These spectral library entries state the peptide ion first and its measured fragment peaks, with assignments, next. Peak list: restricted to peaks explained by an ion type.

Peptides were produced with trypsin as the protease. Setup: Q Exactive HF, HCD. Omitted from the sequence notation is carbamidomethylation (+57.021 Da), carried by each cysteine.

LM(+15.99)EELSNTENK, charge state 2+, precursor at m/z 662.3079
129.102=19.9 [y1-H2O+] 147.113=8.6 [y1+] 197.129=14.1 [b2-CH4SO+] 231.098=2.0 [int(TE)] 244.128=4.2 [y2-NH3+]
249.091=3.2 [int(M(+15.99)E-CO)] 261.127=36.2 [b2+] 261.156=21.2 [y2+] 277.085=11.9 [int(M(+15.99)E)] 326.172=2.5 [b3-CH4SO+]
390.169=10.1 [b3+] 406.130=8.2 [int(M(+15.99)EE)] 491.242=9.6 [y4+] 519.209=15.4 [b4+] 573.765=3.0 [y10-CH4SO++]
596.756=2.3 [y10-H2O++] 605.290=9.9 [y5+] 605.767=11.5 [y10++] 630.310=20.9 [precursor-CH4SO++] 632.293=3.6 [b5+]
653.310=2.4 [precursor-H2O++] 674.317=2.1 [y6-H2O+] 692.321=40.4 [y6+] 805.405=32.2 [y7+] 916.444=2.8 [y8-H2O+]
934.446=26.6 [y8+] 1045.481=11.7 [y9-H2O+] 1063.490=100.0 [y9+]
Est. probability: 99%

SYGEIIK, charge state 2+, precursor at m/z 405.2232
129.102=8.2 [y1-H2O+] 130.087=5.4 [y1-NH3+] 136.076=19.2 [immonium Y] 147.113=13.0 [y1+] 187.071=3.5 [int(GE)]
223.108=100.0 [a2+] 242.187=1.1 [y2-H2O+] 251.103=5.3 [b2+] 260.197=14.2 [y2+] 300.155=26.1 [int(GEI)]
308.125=1.1 [b3+] 350.136=1.2 [int(YGE)] 373.282=5.0 [y3+] 413.240=2.0 [int(GEII)] 463.219=1.0 [int(YGEI)]
559.345=53.2 [y5+] 722.412=4.4 [y6+]
Est. probability: 99%

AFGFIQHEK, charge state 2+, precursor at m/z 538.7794
120.081=100.0 [immonium F] 129.102=10.8 [y1-H2O+] 130.087=1.8 [y1-NH3+] 147.113=6.4 [y1+] 177.102=7.5 [int(FG-CO)]
191.118=67.5 [a2+] 205.097=7.6 [int(FG)] 219.112=21.7 [b2+] 239.114=1.9 [int(HE-CO)] 249.097=2.4 [int(HE-H2O)]
258.144=2.0 [y2-H2O+] 267.107=5.1 [int(HE)] 276.132=16.9 [b3+] 318.179=1.4 [int(GFI)] 327.683=1.8 [y5++]
352.165=1.6 [int(FGF)] 395.207=8.3 [y3-H2O+] 401.218=2.9 [y6++] 413.215=15.6 [y3+] 423.203=2.5 [b4+]
429.729=9.9 [y7++] 503.264=7.1 [y8++] 523.260=6.5 [y4-H2O+] 524.252=5.8 [y4-NH3+] 541.275=10.0 [y4+]
654.355=18.8 [y5+] 801.421=8.6 [y6+] 858.447=62.0 [y7+]
Est. probability: 99%

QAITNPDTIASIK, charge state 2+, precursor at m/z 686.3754
101.072=4.1 [a1+] 147.113=15.5 [y1+] 157.134=80.1 [int(AI-CO)] 172.108=18.1 [a2+] 182.092=19.7 [b2-H2O+]
183.076=3.5 [b2-NH3+] 185.129=25.9 [int(AI)] 200.103=38.6 [b2+] 212.103=5.0 [int(NP)] 215.139=6.8 [int(IT)]
216.097=6.0 [int(TN)] 260.196=11.1 [y2+] 285.191=3.5 [a3+] 295.175=5.7 [b3-H2O+] 296.160=12.9 [b3-NH3+]
313.187=39.7 [b3+] 347.228=5.9 [y3+] 397.206=11.3 [b4-NH3+] 418.265=12.3 [y4+] 510.270=6.3 [b5-H2O+]
531.351=3.2 [y5+] 677.370=42.5 [precursor-H2O++] 844.475=100.0 [y8+] 958.523=26.6 [y9+] 1059.566=43.9 [y10+]
1172.650=25.3 [y11+]
Est. probability: 99%